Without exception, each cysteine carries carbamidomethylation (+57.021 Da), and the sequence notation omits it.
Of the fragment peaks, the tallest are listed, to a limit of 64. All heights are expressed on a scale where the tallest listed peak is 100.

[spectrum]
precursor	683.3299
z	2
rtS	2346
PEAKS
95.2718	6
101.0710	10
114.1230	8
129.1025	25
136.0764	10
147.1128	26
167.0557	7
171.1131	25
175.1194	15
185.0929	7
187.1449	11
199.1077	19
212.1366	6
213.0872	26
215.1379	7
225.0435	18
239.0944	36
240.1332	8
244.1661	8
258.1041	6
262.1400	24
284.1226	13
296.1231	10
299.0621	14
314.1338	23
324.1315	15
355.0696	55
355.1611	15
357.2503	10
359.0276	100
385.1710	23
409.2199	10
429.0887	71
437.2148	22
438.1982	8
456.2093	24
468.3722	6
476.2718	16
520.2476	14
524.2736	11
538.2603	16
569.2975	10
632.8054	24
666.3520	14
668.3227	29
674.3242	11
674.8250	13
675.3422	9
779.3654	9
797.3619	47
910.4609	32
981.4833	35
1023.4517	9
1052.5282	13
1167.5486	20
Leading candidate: TPDAAIEGSYVDK (0.99)
Molecular formula: C59H92N14O23
Precursor mass error: -0.5 ppm
Cleavages seen: 10 of 12
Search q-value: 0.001
Neutral mass: 1364.645 Da
Residues the ladder does not order: G8-S9, Y10-V11
Fragment assignments: 129.1025: y1-H2O, 136.0764: immonium Y, 147.1128: y1, 171.1131: a2, 185.0929: internal PD-CO, 199.1077: b2, 213.0872: internal PD, 262.1400: y2, 284.1226: internal PDA, 296.1231: b3-H2O, 314.1338: b3, 355.1611: internal PDAA, 385.1710: b4, 438.1982: b5-H2O, 456.2093: b5, 524.2736: y4, 569.2975: b6, 632.8054: y12++, 668.3227: y6, 674.3242: p-H2O++, 674.8250: p-NH3++, 779.3654: y7-H2O, 797.3619: y7, 910.4609: y8, 981.4833: y9, 1052.5282: y10, 1167.5486: y11

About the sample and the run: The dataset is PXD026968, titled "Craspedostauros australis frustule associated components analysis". The analysed material came from Craspedostauros australis. Experimental condition: material: frustule (cell wall) extract. For digestion, trypsin was used. The spectra were recorded on Q Exactive HF.